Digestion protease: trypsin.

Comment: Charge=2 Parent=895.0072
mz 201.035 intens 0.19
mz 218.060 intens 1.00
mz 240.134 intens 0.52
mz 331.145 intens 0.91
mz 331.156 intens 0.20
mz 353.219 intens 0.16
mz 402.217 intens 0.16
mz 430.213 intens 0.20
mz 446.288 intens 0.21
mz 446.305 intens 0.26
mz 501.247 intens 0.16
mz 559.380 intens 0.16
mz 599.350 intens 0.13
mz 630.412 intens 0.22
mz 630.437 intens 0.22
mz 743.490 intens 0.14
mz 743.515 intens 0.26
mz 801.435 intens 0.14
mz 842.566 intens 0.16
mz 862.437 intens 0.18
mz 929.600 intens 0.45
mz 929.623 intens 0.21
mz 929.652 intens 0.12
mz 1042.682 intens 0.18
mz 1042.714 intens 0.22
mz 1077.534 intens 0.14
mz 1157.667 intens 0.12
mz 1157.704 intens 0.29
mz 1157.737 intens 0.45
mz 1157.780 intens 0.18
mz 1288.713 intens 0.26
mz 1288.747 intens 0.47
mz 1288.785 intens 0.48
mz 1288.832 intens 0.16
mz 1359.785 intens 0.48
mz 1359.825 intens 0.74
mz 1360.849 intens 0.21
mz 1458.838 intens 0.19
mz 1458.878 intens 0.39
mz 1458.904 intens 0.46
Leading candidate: GC[Carbamidomethyl]IVAMDLSVLALSIVK, 0.99
Modifications: carbamidomethylation on C2 | Elemental formula: C79H141N19O23S2 | Monoisotopic mass: 1787.9889 Da | Precursor error: +6.1 ppm | Matched intensity: 49% | Backbone bonds with an ion: 12 of 16 | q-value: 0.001 | Precursor neutral mass: 1788.000 Da
Peaks accounted for: b2 218.060, b3 331.145, a4 402.217, b4 430.213, y4 446.305, b5 501.247, y5 559.380, y6 630.412, y7 743.515, y8 842.566, y9 929.600, y10 1042.682, y11 1157.704, y12 1288.747, y13 1359.785, y14 1458.878